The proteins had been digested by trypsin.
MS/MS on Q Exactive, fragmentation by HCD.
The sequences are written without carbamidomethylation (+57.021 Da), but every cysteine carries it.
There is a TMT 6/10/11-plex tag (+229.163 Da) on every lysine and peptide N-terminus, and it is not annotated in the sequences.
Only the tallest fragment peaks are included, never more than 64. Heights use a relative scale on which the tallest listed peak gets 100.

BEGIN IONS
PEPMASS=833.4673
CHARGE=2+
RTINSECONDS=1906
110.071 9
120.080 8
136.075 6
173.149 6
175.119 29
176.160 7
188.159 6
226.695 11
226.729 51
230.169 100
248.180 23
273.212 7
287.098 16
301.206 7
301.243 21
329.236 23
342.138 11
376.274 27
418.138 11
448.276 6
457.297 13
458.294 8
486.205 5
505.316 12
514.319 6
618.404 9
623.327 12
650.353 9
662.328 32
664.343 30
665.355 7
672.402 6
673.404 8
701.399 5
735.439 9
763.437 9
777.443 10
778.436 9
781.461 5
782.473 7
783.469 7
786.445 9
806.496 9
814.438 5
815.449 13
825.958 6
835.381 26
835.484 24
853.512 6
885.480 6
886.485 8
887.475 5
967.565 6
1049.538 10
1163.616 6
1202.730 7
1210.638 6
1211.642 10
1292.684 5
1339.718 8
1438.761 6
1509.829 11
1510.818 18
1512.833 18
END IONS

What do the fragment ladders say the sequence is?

For precursor m/z 833.4673 and charge 2+: neutral mass 1664.920 Da.

y-ion series, C-terminus onward, starting at 19.018 (water plus a proton):
y1 376.274: +357.256 = K(+229.16)
y2 505.316: +129.042 = E
y3 618.404: +113.088 = L/I
y4 781.461: +163.057 = Y
Delta (MH+ - last y): 884.47 = unidentified residues

With a proton (1.007) as the starting point, the b ladder from the N-terminus reads:
b1 329.236: +328.229 = V with the terminal +229.16
b2 457.297: +128.061 = Q
b3 514.319: +57.022 = G
b5 814.438: +300.119 = tentatively H + Y, or N + W, order unknown
b6 885.480: +71.042 = A

From these steps alone: VQG[gap 300.119]AYLEK. Mass does not tell L from I, so L stands for either.

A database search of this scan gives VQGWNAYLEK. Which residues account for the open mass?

WN accounts for the 300.119 gap (calc. 300.122).
The peptide's calculated mass is 1664.929 Da.

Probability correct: 0.99
Matched peaks: y1 376.274; y2 505.316; y3 618.404; y4 781.461; b1 329.236; b2 457.297; b3 514.319; b5 814.438; b6 885.480; y4-H2O 763.437; y5-NH3 835.484; a1 301.243; a5 786.445; imm(Y) 136.075; whole tag 230.169; b2 13C 458.294